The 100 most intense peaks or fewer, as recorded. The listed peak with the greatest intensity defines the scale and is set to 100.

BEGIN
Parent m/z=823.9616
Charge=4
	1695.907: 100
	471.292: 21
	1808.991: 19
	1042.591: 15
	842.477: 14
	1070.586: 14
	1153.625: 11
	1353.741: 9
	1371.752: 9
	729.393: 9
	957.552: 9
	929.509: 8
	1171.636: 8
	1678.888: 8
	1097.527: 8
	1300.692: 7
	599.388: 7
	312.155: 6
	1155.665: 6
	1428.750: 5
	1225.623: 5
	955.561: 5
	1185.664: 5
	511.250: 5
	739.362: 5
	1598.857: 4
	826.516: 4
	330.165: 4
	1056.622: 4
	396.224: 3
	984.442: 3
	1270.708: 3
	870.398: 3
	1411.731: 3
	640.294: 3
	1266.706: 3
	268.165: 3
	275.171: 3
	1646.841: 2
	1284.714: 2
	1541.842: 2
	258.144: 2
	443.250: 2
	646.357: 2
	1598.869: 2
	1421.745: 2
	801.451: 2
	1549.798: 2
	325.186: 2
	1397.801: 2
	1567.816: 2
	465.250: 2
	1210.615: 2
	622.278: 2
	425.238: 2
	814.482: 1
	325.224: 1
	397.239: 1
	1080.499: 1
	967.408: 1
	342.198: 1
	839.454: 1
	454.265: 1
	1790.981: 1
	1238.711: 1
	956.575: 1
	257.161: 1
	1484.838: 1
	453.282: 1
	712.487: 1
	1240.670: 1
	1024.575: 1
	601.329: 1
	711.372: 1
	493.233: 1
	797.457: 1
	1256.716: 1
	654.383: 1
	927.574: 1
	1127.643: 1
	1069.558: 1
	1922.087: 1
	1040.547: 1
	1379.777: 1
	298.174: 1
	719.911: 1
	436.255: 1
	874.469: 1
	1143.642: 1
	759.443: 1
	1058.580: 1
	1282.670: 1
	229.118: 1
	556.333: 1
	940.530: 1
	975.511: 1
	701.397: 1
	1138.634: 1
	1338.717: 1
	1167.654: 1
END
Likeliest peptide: SLPVKEFQIIDTLLPGLQDEVMNIKPVQK
Estimated confidence: 99%
Modifications: none
Monoisotopic mass: 3291.8152 Da
Precursor error: +0.6 ppm
Bond coverage: 20 of 28
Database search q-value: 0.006
Protein: Small ribosomal subunit protein uS5 (RPS2, P25443)
Residues: 60-88
Organism: Saccharomyces cerevisiae
Observed mass: 3291.817 Da
Termini: one end was not made by the enzyme
Labelled peaks:
m/z 229.118: internal ID
m/z 257.161: y2-H2O
m/z 258.144: y2-NH3
m/z 268.165: internal LPG
m/z 275.171: y2
m/z 298.174: b3
m/z 312.155: internal IDT-H2O
m/z 325.186: internal PVQ
m/z 325.224: internal PVK
m/z 330.165: internal IDT
m/z 396.224: internal PGLQ
m/z 443.250: internal IIDT
m/z 453.282: y4-H2O
m/z 454.265: y4-NH3
m/z 471.292: y4
m/z 511.250: internal PGLQD
m/z 599.388: y5
m/z 640.294: internal PGLQDE
m/z 654.383: b6
m/z 729.393: internal PVKEFQ
m/z 801.451: b7
m/z 826.516: y7
m/z 839.454: y15-H2O^2
m/z 929.509: b8
m/z 940.530: y8-NH3
m/z 957.552: y8
m/z 1024.575: b9-H2O
m/z 1042.591: b9
m/z 1056.622: y9
m/z 1167.654: y10-H2O
m/z 1185.664: y10
m/z 1270.708: b11
m/z 1282.670: y11-H2O
m/z 1300.692: y11
m/z 1338.717: b24-H2O^2
m/z 1353.741: b12-H2O
m/z 1371.752: b12
m/z 1411.731: y12-NH3
m/z 1428.750: y12
m/z 1484.838: b13
m/z 1541.842: y13
m/z 1598.857: y14
m/z 1678.888: y15-NH3
m/z 1695.907: y15
m/z 1790.981: y16-H2O
m/z 1808.991: y16
m/z 1922.087: y17

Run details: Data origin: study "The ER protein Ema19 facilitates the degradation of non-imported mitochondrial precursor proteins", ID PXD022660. Species in the dataset: Chlamydomonas reinhardtii and Saccharomyces cerevisiae. Experimental condition: material: cell lysate; medium: full medium with 2% glucose; extract: GFP-Trap co-immunoprecipitation, on-bead tryptic digest. Proteins were digested with trypsin. The instrument in this experiment was Q Exactive HF. Note that fragments of known charge are reported as if singly charged.